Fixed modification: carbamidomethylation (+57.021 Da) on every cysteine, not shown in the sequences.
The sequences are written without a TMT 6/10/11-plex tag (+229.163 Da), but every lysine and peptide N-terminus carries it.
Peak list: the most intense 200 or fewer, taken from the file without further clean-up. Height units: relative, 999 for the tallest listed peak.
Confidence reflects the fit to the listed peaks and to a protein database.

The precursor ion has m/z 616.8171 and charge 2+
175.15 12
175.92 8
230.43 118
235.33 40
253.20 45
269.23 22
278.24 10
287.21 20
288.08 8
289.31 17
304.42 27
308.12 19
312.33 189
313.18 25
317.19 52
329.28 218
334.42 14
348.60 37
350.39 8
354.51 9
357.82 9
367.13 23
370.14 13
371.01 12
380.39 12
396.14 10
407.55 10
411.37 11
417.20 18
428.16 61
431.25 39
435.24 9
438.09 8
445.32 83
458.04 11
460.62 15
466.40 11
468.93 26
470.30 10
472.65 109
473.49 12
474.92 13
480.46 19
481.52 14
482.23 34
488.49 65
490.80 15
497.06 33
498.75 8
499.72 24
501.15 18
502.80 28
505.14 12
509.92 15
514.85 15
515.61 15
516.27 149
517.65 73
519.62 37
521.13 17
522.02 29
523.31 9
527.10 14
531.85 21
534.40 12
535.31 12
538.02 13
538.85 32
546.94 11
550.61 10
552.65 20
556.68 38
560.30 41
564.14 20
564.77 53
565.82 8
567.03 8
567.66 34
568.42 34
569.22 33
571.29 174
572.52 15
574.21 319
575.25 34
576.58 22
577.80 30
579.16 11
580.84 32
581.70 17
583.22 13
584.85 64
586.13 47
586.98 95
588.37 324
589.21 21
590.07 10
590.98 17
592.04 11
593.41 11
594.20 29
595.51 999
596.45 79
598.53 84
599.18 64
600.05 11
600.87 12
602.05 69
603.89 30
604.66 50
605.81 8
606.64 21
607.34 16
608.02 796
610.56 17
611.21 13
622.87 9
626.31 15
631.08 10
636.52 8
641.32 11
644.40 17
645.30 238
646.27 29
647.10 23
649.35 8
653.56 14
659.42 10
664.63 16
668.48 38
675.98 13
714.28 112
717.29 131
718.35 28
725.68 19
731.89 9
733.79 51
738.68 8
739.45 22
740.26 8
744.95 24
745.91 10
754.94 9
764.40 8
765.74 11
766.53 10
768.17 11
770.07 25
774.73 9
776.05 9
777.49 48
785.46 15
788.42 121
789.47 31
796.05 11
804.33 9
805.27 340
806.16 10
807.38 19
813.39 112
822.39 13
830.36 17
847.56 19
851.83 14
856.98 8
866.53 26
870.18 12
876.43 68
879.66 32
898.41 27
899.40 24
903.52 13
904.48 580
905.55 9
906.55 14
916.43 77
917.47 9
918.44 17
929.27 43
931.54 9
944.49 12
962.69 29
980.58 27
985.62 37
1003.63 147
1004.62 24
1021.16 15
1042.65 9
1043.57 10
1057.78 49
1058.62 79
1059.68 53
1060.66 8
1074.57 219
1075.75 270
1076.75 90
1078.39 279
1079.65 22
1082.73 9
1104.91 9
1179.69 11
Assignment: SQAECVPGR
Probability: 99%
Mods: only the fixed ones | Theoretical neutral mass: 1231.6182 Da | Mass error: +1.2 ppm | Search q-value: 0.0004 | Protein: Transmembrane protein (PAPYR_6318, A0ABQ8UFK2) | Residues: 1633-1641 | Species: Paratrimastix pyriformis | Residues whose order the peaks leave open: P7-G8
Ion assignments:
312.33	y3-NH3
317.19	b1
329.28	y3
445.32	b2
488.49	a3
516.27	b3
571.29	y5-NH3
588.37	y5
589.21	y5+i
608.02	precursor-H2O²⁺
645.30	b4
646.27	b4+i
717.29	y6
718.35	y6+i
788.42	y7
789.47	y7+i
805.27	b5
806.16	b5+i
898.41	y8-H2O
904.48	b6
905.55	b6+i
916.43	y8
917.47	y8+i
1058.62	b8
1059.68	b8+i

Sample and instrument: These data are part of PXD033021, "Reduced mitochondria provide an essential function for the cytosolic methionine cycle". In terms of species, the sample is from Paratrimastix pyriformis. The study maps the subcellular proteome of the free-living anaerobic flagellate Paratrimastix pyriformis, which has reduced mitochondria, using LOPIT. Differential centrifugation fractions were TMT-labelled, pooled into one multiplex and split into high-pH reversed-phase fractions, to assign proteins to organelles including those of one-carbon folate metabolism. Experimental condition: material: cells; tmt channels: differential centrifugation subcellular fractions (LOPIT). The digesting enzyme was trypsin. Instrument: Orbitrap Fusion, CID. Fragment tolerance: 0.5 m/z.